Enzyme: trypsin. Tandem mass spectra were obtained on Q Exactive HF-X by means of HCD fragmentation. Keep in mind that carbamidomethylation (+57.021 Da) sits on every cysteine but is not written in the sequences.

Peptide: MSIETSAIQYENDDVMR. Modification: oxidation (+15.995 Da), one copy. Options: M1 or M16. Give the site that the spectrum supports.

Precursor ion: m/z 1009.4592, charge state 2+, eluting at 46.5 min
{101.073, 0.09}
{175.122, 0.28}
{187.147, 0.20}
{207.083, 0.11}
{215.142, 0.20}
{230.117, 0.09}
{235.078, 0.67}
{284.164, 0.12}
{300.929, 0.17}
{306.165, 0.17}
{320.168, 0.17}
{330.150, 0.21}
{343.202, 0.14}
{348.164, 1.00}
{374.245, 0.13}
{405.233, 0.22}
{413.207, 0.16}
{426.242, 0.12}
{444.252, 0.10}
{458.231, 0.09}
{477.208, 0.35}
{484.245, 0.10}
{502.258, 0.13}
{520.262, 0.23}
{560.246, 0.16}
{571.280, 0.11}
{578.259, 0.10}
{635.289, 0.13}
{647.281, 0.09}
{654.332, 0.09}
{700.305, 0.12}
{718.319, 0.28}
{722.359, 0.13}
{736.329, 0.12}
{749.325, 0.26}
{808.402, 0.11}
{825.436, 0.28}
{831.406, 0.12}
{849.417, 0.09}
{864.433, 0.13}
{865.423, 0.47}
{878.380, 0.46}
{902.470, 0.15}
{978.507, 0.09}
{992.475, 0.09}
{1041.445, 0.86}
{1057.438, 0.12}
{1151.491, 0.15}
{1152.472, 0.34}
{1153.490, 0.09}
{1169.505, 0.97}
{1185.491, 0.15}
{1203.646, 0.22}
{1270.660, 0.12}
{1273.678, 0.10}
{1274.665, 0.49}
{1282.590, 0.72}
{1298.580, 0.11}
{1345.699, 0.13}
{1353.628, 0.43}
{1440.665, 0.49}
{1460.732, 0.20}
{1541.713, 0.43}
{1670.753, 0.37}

b3 at 348.164, y8 at 1041.445 and y9 at 1169.505 can be explained by M1 but not by M16. With the modification at M1, the peptide reads M[+15.9949]SIETSAIQYENDDVMR.

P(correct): 99%
Annotation: 101.073: immonium Q, 175.122: y1, 207.083: a2, 235.078: b2, 284.164: b3-CH4SO, 306.165: y2, 320.168: a3, 330.150: b3-H2O, 348.164: b3, 405.233: y3, 413.207: b4-CH4SO, 477.208: b4, 520.262: y4, 560.246: b5-H2O, 578.259: b5, 635.289: y5, 647.281: b6-H2O, 718.319: b7-H2O, 736.329: b7, 831.406: b8-H2O, 849.417: b8, 878.380: y7, 1041.445: y8, 1151.491: y9-H2O, 1152.472: y9-NH3, 1169.505: y9, 1282.590: y10, 1353.628: y11, 1440.665: y12, 1541.713: y13, 1670.753: y14